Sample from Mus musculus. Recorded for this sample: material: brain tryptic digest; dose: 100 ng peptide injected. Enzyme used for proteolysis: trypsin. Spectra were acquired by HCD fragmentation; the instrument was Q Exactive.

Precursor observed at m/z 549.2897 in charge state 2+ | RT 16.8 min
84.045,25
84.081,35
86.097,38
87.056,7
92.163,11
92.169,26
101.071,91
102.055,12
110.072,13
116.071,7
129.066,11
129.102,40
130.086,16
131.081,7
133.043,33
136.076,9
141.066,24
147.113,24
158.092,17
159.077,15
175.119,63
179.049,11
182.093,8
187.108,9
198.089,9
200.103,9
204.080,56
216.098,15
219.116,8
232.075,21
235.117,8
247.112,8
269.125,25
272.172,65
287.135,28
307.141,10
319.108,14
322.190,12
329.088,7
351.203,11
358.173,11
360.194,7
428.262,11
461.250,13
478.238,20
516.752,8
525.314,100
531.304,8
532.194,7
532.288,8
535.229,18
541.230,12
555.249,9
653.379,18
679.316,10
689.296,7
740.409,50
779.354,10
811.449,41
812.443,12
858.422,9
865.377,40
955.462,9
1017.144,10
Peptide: ASQASQPPGVR [0.99]
PTMs: none
Chemical formula: C45H76N16O16
Theoretical neutral mass: 1096.5625 Da
Explained intensity: 43%
Backbone bonds with an ion: 7 of 10
From protein: Serine/threonine-protein phosphatase 6 regulatory subunit 1 (Ppp6r1, Q7TSI3)
Protein positions: 651-661
Protein's organism: Mus musculus
Order not shown by the fragments: A1-S2, P8-V10
Ions assigned:
84.05 imm. Q-17
101.07 imm. Q
131.08 a(2)
141.07 b(2)-18
158.09 y(1)-17
159.08 b(2)
175.12 y(1)
269.13 b(3)-18
287.14 b(3)
351.20 internal PPGV
358.17 b(4)
428.26 y(4)
461.25 y(9)-18(2+)
525.31 y(5)
555.25 b(6)-18
653.38 y(6)
740.41 y(7)
811.45 y(8)